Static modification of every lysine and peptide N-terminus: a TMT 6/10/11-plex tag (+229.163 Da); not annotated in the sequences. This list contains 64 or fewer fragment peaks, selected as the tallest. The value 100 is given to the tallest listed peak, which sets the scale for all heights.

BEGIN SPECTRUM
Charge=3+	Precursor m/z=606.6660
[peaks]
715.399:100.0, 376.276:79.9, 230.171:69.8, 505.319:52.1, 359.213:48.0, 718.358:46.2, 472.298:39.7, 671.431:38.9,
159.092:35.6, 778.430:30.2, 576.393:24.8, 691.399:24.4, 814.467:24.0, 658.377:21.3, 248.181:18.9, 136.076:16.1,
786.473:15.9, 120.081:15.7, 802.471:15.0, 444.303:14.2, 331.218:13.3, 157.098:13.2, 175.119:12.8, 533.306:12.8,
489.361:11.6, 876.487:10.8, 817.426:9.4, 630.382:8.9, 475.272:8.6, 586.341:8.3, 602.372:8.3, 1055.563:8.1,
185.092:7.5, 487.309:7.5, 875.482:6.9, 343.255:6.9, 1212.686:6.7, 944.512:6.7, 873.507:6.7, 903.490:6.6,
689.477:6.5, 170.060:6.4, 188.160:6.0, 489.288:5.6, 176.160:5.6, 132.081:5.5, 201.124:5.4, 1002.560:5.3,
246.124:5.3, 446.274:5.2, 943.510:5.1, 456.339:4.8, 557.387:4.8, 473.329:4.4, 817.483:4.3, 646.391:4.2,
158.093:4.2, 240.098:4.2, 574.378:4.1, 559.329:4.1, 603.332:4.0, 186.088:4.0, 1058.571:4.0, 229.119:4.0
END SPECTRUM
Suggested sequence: EIWGVEPSWEK
Confidence in the match: 0.99
Modified residues: only the fixed ones
Formula: C80[13C]8H130N16[15N]2O23
Theoretical neutral mass: 1816.9765 Da
Cleavages seen: 10 of 10
Neutral mass: 1816.976 Da
Order not fixed by the main ion series: none
Labelled peaks:
715.40	b4
376.28	y1
230.17	intact tag
505.32	y2
359.21	b1
472.30	b2
159.09	imm(W)
778.43	y4
691.40	y3
814.47	b5
658.38	b3
786.47	a5
444.30	a2
331.22	a1
157.10	int. GV
630.38	a3
185.09	int. PS
487.31	y2-H2O
875.48	y5
201.12	int. VE-CO
943.51	b6
229.12	int. VE

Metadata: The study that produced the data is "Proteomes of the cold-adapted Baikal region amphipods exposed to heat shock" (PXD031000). Sample details: organism: Eulimnogammarus verrucosus; material: whole body; mixed conditions: heat shock (24.6 °C, 24 h), control 6 °C before and after exposition, pooled reference. The digest was prepared with trypsin. Measurements were performed with Q Exactive as the instrument. These are deconvoluted peaks, so an ion of higher charge, the precursor included, can appear at its 1+ m/z.